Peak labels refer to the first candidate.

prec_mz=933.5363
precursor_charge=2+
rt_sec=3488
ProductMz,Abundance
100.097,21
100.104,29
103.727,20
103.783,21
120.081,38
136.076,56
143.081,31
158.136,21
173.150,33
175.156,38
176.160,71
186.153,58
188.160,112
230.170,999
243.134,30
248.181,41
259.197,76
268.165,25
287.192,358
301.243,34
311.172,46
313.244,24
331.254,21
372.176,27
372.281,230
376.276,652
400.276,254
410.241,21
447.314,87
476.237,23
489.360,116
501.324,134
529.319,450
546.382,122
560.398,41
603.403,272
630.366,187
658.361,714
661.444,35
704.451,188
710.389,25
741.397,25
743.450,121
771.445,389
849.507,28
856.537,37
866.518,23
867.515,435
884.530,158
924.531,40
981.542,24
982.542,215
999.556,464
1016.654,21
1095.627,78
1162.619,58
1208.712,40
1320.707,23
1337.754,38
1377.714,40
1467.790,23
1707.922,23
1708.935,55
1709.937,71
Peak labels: 376.276 -> y1 | 489.360 -> y2 | 546.382 -> y3 | 603.403 -> y4 | 704.451 -> y5 | 867.515 -> y6 | 982.542 -> y7 | 1095.627 -> y8 | 1208.712 -> y9 | 1337.754 -> y10 | 287.192 -> b1 | 400.276 -> b2 | 529.319 -> b3 | 658.361 -> b4 | 771.445 -> b5 | 884.530 -> b6 | 999.556 -> b7 | 1162.619 -> b8 | 1377.714 -> b11 | 849.507 -> y6-H2O | 866.518 -> b6-H2O | 981.542 -> b7-H2O | 259.197 -> a1 | 372.281 -> a2 | 501.324 -> a3 | 630.366 -> a4 | 743.450 -> a5 | 856.537 -> a6 | 924.531 -> precursor-H2O²⁺ | 243.134 -> LE internal | 372.176 -> LEE internal | 136.076 -> imm. Y | 230.170 -> intact tag
Sequence: (+229.16)-GLEELIDYTGGLK(+229.16) - 0.99
Mods: a TMT 6/10/11-plex tag on the N-terminus and a TMT 6/10/11-plex tag on K13; Molecular formula: C79[13C]8H142N16[15N]2O26; Calculated mass: 1865.0552 Da; Precursor error: +1.5 ppm; Bond coverage: 12 of 12; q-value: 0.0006; Source protein: E3 ubiquitin-protein ligase RMND5A (Rmnd5a, Q80YQ8); Residues: 28-40; Organism: Mus musculus; Order not fixed by the main ion series: none

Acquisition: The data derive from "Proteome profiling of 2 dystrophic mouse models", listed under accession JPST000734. Derived from Mus musculus. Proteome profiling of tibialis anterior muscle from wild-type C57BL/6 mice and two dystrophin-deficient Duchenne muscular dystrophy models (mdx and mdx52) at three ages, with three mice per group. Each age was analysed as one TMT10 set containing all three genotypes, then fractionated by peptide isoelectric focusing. Recorded for this sample: strain: C57BL/6 background; material: tibialis anterior muscle; health: mixed: healthy and Duchenne muscular dystrophy models; multiplexed genotypes: wild type, mdx, mdx52 (3 mice each); fraction: IEF fraction 24. The digest was prepared with trypsin. For these measurements the instrument was Q Exactive and fragmentation was done by HCD.